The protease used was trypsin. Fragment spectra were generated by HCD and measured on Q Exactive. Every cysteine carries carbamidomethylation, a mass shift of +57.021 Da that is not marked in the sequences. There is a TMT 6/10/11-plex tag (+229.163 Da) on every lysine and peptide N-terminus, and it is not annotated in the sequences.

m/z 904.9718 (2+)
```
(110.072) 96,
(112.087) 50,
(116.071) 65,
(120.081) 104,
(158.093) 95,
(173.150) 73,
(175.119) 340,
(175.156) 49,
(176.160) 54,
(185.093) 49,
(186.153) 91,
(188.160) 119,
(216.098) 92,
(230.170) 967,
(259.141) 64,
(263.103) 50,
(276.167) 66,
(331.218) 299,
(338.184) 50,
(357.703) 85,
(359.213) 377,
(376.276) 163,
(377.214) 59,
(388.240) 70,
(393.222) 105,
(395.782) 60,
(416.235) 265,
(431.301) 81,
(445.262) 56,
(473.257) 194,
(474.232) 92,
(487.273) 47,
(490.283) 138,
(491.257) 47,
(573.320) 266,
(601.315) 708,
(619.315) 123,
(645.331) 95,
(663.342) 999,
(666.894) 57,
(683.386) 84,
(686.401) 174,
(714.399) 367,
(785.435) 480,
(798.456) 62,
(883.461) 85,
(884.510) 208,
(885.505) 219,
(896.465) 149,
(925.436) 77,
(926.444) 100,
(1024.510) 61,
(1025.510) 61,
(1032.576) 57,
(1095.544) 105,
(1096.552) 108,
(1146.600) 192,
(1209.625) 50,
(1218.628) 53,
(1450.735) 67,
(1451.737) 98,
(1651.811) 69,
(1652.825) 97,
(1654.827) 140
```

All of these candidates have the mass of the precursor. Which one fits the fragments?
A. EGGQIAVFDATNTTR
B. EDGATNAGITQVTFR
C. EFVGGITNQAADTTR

Best fit: A

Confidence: high
Ion assignments: 112.087 (imm(R-NH3)), 120.081 (imm(F)), 158.093 (y1-NH3), 175.119 (y1), 216.098 (int. TN), 230.170 (tag ion), 259.141 (y2-NH3), 263.103 (int. FD), 276.167 (y2), 331.218 (a1), 359.213 (b1), 377.214 (y3), 388.240 (a2), 416.235 (b2), 445.262 (a3), 473.257 (b3), 474.232 (y4-NH3), 491.257 (y4), 573.320 (a4), 601.315 (b4), 645.331 (y6-H2O), 663.342 (y6), 686.401 (a5), 714.399 (b5), 785.435 (b6), 884.510 (b7), 896.465 (parent-NH3++), 925.436 (y8), 1024.510 (y9), 1025.510 (y9 iso1), 1095.544 (y10), 1096.552 (y10 iso1), 1146.600 (b9), 1450.735 (y14), 1451.737 (y14 iso1)